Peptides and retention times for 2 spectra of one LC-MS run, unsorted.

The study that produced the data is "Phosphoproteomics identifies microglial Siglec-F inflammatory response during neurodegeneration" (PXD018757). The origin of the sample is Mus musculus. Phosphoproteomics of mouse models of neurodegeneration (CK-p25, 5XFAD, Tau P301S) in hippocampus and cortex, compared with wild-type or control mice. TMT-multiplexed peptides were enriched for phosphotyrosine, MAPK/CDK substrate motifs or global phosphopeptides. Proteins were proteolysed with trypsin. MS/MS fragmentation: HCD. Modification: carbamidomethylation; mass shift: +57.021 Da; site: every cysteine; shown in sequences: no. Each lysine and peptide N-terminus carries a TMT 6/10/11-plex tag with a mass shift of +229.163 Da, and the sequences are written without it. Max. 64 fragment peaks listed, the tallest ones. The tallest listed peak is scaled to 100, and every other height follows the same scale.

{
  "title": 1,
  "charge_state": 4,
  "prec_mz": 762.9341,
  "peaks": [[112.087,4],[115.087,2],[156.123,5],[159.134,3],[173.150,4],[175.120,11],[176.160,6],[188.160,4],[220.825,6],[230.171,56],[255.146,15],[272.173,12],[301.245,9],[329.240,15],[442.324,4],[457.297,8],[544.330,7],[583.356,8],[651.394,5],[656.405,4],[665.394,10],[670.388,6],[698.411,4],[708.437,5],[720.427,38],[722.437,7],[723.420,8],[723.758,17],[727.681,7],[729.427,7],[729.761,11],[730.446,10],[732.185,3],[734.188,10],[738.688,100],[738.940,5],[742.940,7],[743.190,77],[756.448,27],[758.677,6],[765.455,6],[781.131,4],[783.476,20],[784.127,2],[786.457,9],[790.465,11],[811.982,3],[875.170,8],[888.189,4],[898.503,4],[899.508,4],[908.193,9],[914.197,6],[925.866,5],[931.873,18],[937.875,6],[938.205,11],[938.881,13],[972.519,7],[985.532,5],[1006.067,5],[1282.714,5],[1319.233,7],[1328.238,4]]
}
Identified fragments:
m/z 112.087: imm. R-NH3
m/z 175.120: y1
m/z 230.171: intact tag
m/z 255.146: y2-NH3
m/z 272.173: y2
m/z 301.245: a1
m/z 329.240: b1
m/z 457.297: b2
m/z 544.330: b3
m/z 583.356: y5
m/z 665.394: b8++
m/z 670.388: y6
m/z 720.427: y11++
m/z 756.448: b10-H3PO4++
m/z 758.677: precursor-NH3++++
m/z 765.455: y7-H2O
m/z 783.476: y7
m/z 786.457: b5
m/z 898.503: y8
m/z 972.519: b7
m/z 985.532: y9
Call: VQSLEGEKLS(ph)PKSDISPLTPR (prob. 0.99)
tR = 132.6 min

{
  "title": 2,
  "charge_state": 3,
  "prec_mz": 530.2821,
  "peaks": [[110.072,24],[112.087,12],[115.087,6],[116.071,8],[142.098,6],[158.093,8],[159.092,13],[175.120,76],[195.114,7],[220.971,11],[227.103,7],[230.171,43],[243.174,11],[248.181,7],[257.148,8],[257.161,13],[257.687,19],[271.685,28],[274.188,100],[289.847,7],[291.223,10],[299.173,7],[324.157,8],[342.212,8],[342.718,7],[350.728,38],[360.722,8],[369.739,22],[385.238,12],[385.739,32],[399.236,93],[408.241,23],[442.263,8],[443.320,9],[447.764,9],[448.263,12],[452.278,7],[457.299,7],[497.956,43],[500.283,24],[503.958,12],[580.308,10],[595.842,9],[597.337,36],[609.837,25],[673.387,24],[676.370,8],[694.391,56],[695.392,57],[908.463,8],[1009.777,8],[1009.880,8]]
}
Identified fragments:
m/z 112.087: imm. R-NH3
m/z 158.093: y1-NH3
m/z 159.092: imm. W
m/z 175.120: y1
m/z 195.114: int(PP)
m/z 227.103: int(PE)
m/z 230.171: intact tag
m/z 243.174: b2++
m/z 257.161: y2-NH3
m/z 271.685: b3++
m/z 274.188: y2
m/z 299.173: y5++
m/z 324.157: int(PPE)
m/z 399.236: b5-H3PO4++
m/z 447.764: b6-H3PO4++
m/z 500.283: y4
m/z 580.308: y5-NH3
m/z 597.337: y5
m/z 694.391: y6
Call: VRGWS(ph)PPPEVR (prob. 0.99)
tR = 79.1 min